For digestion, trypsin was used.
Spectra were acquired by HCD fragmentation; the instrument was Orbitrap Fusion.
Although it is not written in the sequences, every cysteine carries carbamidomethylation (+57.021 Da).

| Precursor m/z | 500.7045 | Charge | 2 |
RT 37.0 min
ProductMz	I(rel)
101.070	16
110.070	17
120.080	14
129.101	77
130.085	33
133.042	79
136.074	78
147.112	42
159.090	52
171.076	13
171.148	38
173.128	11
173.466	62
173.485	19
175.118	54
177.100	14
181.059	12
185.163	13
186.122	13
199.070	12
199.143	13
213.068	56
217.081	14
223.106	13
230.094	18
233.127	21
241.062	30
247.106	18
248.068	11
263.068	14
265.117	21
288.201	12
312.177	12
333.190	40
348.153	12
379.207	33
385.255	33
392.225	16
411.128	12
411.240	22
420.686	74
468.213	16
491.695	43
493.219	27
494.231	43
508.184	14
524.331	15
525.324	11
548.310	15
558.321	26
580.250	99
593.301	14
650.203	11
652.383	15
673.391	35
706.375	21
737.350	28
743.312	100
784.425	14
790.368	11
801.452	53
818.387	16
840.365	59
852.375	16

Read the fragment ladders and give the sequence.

The precursor ion (m/z 500.7045, charge 2+) has a neutral mass of 999.394 Da.

y series (read from the C-terminus; start 19.018, water plus a proton):
y1 147.112: +128.094 = K
y2 333.190: +186.078 = W
y3 493.219: +160.029 = C(+57.02)
y4 580.250: +87.031 = S
y5 743.312: +163.062 = Y
y6 840.365: +97.053 = P
Delta (MH+ - last y): 160.04 = C(+57.02)

Peptide: CPYSCWK | calculated mass: 999.394 Da.

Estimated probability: 99%
Peaks accounted for: y1-H2O = 129.101 | y1-NH3 = 130.085 | a1 = 133.042 | Imm-Y = 136.074 | y1 = 147.112 | Imm-W = 159.090 | a2 = 230.094 | int SC = 248.068 | y2 = 333.190 | int PYS = 348.153 | int YSC = 411.128 | y6^2 = 420.686 | prec-H2O^2 = 491.695 | y3 = 493.219 | b4 = 508.184 | y4 = 580.250 | b5-H2O = 650.203 | y5 = 743.312 | y6 = 840.365